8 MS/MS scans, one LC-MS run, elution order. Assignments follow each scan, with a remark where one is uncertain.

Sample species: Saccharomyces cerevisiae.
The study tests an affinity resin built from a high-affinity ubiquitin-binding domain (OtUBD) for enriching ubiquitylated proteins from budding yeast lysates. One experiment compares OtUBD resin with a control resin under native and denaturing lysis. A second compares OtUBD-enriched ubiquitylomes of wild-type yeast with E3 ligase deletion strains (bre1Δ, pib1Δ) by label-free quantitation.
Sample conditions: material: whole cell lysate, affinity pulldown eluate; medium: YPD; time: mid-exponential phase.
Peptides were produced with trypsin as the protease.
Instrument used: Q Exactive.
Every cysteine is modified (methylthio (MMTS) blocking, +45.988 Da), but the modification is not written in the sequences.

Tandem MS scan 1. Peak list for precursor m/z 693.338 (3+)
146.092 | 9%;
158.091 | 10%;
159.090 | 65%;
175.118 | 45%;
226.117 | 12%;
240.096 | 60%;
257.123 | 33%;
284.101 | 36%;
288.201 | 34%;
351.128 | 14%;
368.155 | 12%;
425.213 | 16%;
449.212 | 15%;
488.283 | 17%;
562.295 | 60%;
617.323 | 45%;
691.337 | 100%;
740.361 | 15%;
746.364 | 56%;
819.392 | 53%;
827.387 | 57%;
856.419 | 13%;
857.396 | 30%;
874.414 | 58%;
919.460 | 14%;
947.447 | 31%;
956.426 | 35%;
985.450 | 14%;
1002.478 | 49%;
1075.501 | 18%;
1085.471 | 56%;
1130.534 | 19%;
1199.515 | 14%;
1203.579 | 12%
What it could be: {"RYELEQQQQQEEAELR isolated at M+1": "99%"}
Chemical formula: C86H137N27O33
Monoisotopic mass: 2075.9872 Da
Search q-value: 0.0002
Precursor neutral mass: 2076.992 Da (M+1 peak)
Peak annotations: y1 +R at 175.118, y2 +L at 288.201, y4 +AE at 488.283, y5 +E at 617.323, y6 +E at 746.364, y7 +Q at 874.414, y8 +Q at 1002.478, y9 +Q at 1130.534, b3 +RYE at 449.212, b4 +L at 562.295, b5 +E at 691.337, b6 +Q at 819.392, b7 +Q at 947.447, b8 +Q at 1075.501, b9 +Q at 1203.579, y1-NH3 at 158.091, y7-H2O at 856.419, y7-NH3 at 857.396, y8-NH3 at 985.450, a7 at 919.460, int(QQ) at 257.123

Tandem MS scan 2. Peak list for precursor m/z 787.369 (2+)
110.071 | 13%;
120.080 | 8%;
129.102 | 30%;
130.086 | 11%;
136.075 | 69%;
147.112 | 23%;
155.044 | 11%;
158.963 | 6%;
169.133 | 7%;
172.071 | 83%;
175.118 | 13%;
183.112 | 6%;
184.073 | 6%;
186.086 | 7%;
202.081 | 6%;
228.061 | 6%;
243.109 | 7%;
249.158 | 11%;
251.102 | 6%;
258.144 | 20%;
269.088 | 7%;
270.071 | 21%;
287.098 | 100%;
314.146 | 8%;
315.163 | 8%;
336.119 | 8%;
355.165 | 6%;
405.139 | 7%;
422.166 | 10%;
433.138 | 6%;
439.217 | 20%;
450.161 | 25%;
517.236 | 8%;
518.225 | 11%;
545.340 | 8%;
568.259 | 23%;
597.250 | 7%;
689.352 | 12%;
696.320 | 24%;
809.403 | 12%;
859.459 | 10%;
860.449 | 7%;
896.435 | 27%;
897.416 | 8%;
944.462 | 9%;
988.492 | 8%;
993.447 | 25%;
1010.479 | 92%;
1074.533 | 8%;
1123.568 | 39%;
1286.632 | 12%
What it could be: {"NGDYINSLQEYEK isolated at M+1": "90%"}
Chemical formula: C68H101N17O26
Monoisotopic mass: 1571.7104 Da
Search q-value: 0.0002
Precursor neutral mass: 1572.723 Da (M+1 peak)
Peak annotations: y1 +K at 147.112, y3 +YE at 439.217, y4 +E at 568.259, y5 +Q at 696.320, y6 +L at 809.403, y7 +S at 896.435, y8 +N at 1010.479, y9 +I at 1123.568, y10 +Y at 1286.632, b2 +NG at 172.071, b3 +D at 287.098, b4 +Y at 450.161, y1-H2O at 129.102, y1-NH3 at 130.086, y2-H2O at 258.144, y8-NH3 at 993.447, b2-NH3 at 155.044, b3-H2O at 269.088, b3-NH3 at 270.071, b4-NH3 at 433.138, a4 at 422.166, int(NS-H2O) at 184.073, int(NS) at 202.081, int(INS) at 315.163, int(GDY) at 336.119, Imm-Y at 136.075

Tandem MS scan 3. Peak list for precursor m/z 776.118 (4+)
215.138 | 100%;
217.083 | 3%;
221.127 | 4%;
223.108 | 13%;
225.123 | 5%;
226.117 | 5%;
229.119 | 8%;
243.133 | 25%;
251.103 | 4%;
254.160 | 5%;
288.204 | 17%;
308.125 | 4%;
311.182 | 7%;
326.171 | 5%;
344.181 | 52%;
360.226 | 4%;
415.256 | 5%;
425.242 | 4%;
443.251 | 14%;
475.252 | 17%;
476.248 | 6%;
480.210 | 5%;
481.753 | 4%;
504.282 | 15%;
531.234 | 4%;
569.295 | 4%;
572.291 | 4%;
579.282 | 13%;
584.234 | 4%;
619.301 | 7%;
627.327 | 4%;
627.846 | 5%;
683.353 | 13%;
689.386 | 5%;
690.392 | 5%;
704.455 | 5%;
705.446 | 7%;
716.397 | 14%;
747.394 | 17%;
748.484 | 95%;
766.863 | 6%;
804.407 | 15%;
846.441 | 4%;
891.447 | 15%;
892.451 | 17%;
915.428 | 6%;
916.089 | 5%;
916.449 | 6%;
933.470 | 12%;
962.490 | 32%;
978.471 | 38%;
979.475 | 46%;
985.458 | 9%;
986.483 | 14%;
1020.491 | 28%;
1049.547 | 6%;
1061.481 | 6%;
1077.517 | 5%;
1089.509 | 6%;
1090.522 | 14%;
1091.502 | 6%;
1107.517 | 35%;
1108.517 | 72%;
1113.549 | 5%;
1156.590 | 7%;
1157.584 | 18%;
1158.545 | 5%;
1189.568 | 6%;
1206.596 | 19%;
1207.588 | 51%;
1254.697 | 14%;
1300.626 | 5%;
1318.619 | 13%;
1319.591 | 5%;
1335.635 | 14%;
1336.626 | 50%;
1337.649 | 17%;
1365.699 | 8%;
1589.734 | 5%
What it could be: {"EIISGTSETHSSNNPFEIHSSNIDSELR isolated at M+1": "85%"}
Chemical formula: C129H202N38O51
Monoisotopic mass: 3099.4381 Da
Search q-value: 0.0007
Precursor neutral mass: 3100.443 Da (M+1 peak)
Peak annotations: y2 +LR at 288.204, y4 +SE at 504.282, y5 +D at 619.301, y7 +NI at 846.441, y8 +S at 933.470, y9 +S at 1020.491, y10++ +H at 579.282, b2 +EI at 243.133, b4 +IS at 443.251, y8-NH3 at 916.449, b2-H2O at 225.123, b4-H2O at 425.242, a2 at 215.138, a4 at 415.256

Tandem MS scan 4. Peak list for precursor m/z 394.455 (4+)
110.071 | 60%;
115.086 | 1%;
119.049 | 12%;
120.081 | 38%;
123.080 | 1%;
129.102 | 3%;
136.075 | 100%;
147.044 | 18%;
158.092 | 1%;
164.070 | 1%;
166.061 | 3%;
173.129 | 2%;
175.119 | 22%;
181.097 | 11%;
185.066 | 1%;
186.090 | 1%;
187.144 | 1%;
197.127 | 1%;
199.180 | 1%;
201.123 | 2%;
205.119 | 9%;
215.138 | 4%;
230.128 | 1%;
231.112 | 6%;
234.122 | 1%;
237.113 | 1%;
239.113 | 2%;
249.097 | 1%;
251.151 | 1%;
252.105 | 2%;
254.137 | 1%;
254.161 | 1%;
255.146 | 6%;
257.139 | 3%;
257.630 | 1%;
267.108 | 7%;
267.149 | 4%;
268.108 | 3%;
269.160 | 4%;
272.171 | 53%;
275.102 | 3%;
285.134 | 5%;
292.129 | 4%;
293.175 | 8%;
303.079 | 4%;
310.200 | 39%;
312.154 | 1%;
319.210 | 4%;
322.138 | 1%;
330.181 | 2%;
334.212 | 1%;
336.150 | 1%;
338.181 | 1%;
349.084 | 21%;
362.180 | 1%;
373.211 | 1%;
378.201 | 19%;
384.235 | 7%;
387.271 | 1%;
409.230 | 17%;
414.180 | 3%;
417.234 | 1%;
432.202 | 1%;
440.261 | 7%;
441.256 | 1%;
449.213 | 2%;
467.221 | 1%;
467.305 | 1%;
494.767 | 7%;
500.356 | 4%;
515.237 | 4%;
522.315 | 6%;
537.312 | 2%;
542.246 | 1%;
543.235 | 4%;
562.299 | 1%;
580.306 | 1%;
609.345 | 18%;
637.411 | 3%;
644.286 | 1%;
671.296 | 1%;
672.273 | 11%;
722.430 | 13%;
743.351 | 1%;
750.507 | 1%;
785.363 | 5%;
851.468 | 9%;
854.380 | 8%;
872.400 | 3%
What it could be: {"YQFFHELSLHPR isolated at M+1": "99%"}
Chemical formula: C75H104N20O18
Monoisotopic mass: 1572.7837 Da
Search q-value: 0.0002
Precursor neutral mass: 1573.791 Da (M+1 peak)
Peak annotations: y1 +R at 175.119, y2 +P at 272.171, y3 +H at 409.230, y3++ at 205.119, y4 +L at 522.315, y5 +S at 609.345, y6 +L at 722.430, y7 +E at 851.468, y8++ +H at 494.767, y8+++ at 330.181, b2 +YQ at 292.129, y1-NH3 at 158.092, y2-H2O at 254.161, y2-NH3 at 255.146, y7-H2O++ at 417.234, b2-NH3 at 275.102, int(LS-CO) at 173.129, int(LS) at 201.123, int(HE-CO) at 239.113, int(HE-H2O) at 249.097, int(LH) at 251.151, int(FH-CO) at 257.139, int(HE) at 267.108, int(FH) at 285.134, int(SLH) at 338.181, int(FFH) at 432.202, int(HELS) at 467.221, Imm-H at 110.071, Imm-F at 120.081, Imm-Y at 136.075

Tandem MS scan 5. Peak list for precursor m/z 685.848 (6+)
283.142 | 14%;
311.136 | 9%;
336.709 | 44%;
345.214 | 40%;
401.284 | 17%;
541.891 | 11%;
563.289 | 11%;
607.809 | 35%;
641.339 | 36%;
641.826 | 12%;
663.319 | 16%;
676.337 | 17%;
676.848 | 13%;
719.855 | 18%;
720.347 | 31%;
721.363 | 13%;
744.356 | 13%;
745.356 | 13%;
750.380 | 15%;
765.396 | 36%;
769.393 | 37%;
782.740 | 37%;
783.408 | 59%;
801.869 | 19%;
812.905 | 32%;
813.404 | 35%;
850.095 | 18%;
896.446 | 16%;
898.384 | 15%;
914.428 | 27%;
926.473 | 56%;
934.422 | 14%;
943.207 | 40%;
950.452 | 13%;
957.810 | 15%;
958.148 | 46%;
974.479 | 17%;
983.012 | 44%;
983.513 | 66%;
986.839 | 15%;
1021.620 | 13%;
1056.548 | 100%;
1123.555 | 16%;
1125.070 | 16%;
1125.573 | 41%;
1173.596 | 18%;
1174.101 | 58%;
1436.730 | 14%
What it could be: {"ILLNSNEQTHSPLDAEPHFINLSVSHYYTDRDIIR isolated at M+2": "65%", "ILLNSN[+0.9840]EQTHSPLDAEPHFINLSVSHYYTDRDIIR isolated at M+1": "10%", "ILLN[+0.9840]SNEQTHSPLDAEPHFINLSVSHYYTDRDIIR isolated at M+1": "10%"}
Either deamidation, or the instrument picked a heavier isotope.
Precursor neutral mass: 4109.044 Da (M+2 peak)
Peak annotations under the best match: y3 +IIR at 401.284, y5++ +RD at 336.709, y9++ at 607.809, y10++ +H at 676.337, y11++ +S at 719.855, y12++ +V at 769.393, y13++ +S at 812.905, y15++ +NL at 926.473, y16++ +I at 983.012, y17++ +F at 1056.548, y18++ +H at 1125.070, y18+++ at 750.380, y19++ +P at 1173.596, y19+++ at 782.740, y24+++ at 957.810, y25+++ +S at 986.839, y13++ isotope at 813.404, y24+++ isotope at 958.148, y16++ isotope at 983.513, y18++ isotope at 1125.573, y19++ isotope at 1174.101

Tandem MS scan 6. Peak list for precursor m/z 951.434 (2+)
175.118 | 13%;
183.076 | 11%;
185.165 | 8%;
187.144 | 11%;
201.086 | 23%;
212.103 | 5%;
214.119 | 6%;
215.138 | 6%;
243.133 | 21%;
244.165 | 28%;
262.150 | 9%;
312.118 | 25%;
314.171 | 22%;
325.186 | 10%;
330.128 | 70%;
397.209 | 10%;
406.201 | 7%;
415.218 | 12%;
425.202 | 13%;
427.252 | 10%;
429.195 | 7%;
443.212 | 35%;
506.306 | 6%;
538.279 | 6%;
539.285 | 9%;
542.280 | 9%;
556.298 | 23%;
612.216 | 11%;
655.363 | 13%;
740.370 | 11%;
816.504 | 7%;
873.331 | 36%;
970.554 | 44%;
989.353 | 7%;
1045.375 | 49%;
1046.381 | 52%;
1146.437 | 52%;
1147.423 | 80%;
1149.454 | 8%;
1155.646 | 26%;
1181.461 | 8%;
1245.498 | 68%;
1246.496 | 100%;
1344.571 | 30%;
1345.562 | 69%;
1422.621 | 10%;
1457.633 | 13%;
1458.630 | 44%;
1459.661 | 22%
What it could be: {"EAEILVVTGDNFGCGSSR isolated at M+2": "99%"}
Chemical formula: C78H126N22O29S2
Monoisotopic mass: 1898.8502 Da
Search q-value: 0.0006
Precursor neutral mass: 1900.853 Da (M+2 peak)
Peak annotations: y1 +R at 175.118, y2 +S at 262.150, y4 +GS at 406.201, y6 +GC at 612.216, y8 +NF at 873.331, y10 +GD at 1045.375, y11 +T at 1146.437, y12 +V at 1245.498, y13 +V at 1344.571, y14 +L at 1457.633, b2 +EA at 201.086, b3 +E at 330.128, b4 +I at 443.212, b5 +L at 556.298, b6 +V at 655.363, b2-H2O at 183.076, b3-H2O at 312.118, b4-H2O at 425.202, b5-H2O at 538.279, a4 at 415.218, int(EI-CO) at 215.138, int(EI) at 243.133, int(AEI) at 314.171, int(AEIL) at 427.252, b5-H2O isotope at 539.285, y10 isotope at 1046.381, y12 isotope at 1246.496, y14 isotope at 1458.630

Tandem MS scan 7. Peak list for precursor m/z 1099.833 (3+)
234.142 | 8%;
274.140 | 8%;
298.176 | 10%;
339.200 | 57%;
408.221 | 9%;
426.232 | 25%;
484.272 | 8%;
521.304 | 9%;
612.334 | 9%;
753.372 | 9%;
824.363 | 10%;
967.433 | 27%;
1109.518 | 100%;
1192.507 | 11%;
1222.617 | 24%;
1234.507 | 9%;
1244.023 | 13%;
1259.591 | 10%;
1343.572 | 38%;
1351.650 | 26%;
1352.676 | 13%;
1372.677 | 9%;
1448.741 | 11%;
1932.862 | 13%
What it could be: {"SVSPLQSITSCNTPMSEHELPVSSSNSFER isolated at M+1": "70%", "SVSPLQSITSCN[+0.9840]TPMSEHELPVSSSNSFER": "15%"}
Either deamidation, or the instrument picked a heavier isotope.
Precursor neutral mass: 3296.477 Da (M+1 peak)
Peak annotations under the best match: y10 at 1109.518, y11 +L at 1222.617, y12 +E at 1351.650, y17 at 1932.862, y21++ at 1192.507, b3 +SVS at 274.140, b5 +PL at 484.272, b6 +Q at 612.334, y22-NH3++ at 1234.507, int(SPL) at 298.176, int(PLQ) at 339.200, int(SPLQ) at 426.232

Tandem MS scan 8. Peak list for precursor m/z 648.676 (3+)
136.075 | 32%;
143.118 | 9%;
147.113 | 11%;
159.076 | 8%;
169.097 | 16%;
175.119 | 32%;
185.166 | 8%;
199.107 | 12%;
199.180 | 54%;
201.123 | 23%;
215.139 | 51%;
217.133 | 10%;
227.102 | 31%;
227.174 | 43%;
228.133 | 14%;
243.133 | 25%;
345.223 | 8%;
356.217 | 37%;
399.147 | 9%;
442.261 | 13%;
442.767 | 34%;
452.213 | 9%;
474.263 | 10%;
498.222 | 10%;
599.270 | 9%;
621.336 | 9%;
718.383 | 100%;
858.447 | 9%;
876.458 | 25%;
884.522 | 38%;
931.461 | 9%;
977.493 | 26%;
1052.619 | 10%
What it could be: {"ILELPEN[+0.9840]GVTGTPFEGLR isolated at M+1": "90%"}
Chemical formula: C87H139N21O29
Monoisotopic mass: 1942.0048 Da
Precursor neutral mass: 1943.006 Da (M+1 peak)
Peak annotations: y1 +R at 175.119, y3 +GL at 345.223, y4 +E at 474.263, y5 +F at 621.336, y6 +P at 718.383, y8 +GT at 876.458, y9 +T at 977.493, b2 +IL at 227.174, b3 +E at 356.217, y8-H2O at 858.447, a2 at 199.180, int(TG) at 159.076, int(TP) at 199.107, int(VT) at 201.123, int(LE-CO) at 215.139, int(PE) at 227.102, int(LE) at 243.133, int(PEN[+0.9840]G) at 399.147